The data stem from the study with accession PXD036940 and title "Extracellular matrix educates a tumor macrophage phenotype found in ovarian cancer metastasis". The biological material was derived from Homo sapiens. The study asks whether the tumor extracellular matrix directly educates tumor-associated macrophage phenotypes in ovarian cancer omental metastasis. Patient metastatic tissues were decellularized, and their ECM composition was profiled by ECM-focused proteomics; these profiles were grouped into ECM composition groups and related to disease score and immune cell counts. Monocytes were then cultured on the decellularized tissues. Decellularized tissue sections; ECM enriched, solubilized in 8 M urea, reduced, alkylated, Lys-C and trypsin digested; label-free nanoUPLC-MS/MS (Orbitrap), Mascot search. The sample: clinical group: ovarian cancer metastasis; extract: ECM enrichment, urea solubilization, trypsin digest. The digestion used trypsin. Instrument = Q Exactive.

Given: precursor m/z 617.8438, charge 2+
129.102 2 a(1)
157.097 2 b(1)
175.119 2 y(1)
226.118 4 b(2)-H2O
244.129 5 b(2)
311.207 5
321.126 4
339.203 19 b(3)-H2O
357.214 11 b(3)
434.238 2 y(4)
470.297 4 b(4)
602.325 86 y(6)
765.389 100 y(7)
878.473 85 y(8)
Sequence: [+43.0058]-LSILYPATTGR 90%
Mods: carbamylation on the N-terminus
Chemical formula: C55H91N15O17
Monoisotopic mass: 1233.6717 Da
Protein: Peroxiredoxin-6 (PRDX6, P30041)
Stretches of unproven order: P6-A7, T8-G10